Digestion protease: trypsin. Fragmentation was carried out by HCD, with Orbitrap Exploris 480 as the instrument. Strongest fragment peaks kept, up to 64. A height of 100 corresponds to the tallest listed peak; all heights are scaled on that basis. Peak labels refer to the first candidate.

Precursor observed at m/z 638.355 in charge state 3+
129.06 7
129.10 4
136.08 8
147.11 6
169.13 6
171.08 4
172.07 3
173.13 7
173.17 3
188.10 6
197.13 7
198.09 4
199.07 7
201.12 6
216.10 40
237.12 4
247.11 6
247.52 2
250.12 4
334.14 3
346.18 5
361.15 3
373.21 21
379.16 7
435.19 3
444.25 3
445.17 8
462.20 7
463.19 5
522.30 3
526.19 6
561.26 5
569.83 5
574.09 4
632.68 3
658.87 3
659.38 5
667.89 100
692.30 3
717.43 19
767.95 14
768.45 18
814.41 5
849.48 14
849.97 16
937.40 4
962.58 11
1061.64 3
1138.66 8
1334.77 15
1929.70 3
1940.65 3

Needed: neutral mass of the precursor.
(m/z − 1.00728) × 3 = 1912.043 Da.

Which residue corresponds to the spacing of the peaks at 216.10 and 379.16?
The spacing of 163.06 matches tyrosine (Y), whose residue mass is 163.06.

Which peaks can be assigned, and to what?
129.10: y1-H2O, 136.08: imm Y, 147.11: y1, 169.13: int(VP-CO), 173.13: int(TV-CO), 188.10: a2, 197.13: int(VP), 198.09: b2-H2O, 199.07: b2-NH3, 201.12: int(TV), 216.10: b2, 361.15: b3-H2O, 373.21: y3, 379.16: b3, 444.25: y4, 462.20: b4-H2O, 561.26: b5-H2O, 569.83: y10++, 632.68: precursor-NH3+++, 658.87: y12-H2O++, 659.38: y12-NH3++, 667.89: y12++, 717.43: y13++, 767.95: y14++, 768.45: y14++ isotope, 849.48: y15++, 849.97: y15++ isotope, 1138.66: y10, 1334.77: y12

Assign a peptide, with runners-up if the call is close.
TNYTVPVVQRPLTAPEK - high

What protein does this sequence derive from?
Hypersensitive to pore-forming toxin protein 40 (hpo-40, Q23647), residues 516 to 532.